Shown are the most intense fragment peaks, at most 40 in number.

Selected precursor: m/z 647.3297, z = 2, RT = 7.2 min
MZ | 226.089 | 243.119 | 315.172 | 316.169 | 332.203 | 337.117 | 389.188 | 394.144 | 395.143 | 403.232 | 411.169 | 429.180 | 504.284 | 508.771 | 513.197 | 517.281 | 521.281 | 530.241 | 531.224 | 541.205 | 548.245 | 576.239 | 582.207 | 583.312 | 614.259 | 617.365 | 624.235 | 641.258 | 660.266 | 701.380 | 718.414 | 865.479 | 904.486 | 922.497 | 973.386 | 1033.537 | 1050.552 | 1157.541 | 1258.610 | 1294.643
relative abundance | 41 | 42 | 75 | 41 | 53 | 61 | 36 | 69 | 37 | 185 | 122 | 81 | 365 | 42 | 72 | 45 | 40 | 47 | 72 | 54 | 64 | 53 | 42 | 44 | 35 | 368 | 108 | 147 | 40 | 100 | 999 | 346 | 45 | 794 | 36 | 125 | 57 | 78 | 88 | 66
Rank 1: ENQGFTLTAQGK 99%
Modified residues: none
Chemical formula: C55H88N16O20
Intensity explained: 73%
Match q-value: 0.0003
Fragment assignments: 718.414 = y(7), 922.497 = y(9), 617.365 = y(6), 504.284 = y(5), 865.479 = y(8), 403.232 = y(4), 1033.537 = y(10)-NH3, 411.169 = b(4)-H2O, 701.380 = y(7)-NH3, 429.180 = b(4), 315.172 = y(3)-NH3, 548.245 = a(5), 1050.552 = y(10), 576.239 = b(5), 904.486 = y(9)-H2O, 660.266 = b(6)-NH3

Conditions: Peptides were produced with trypsin as the protease.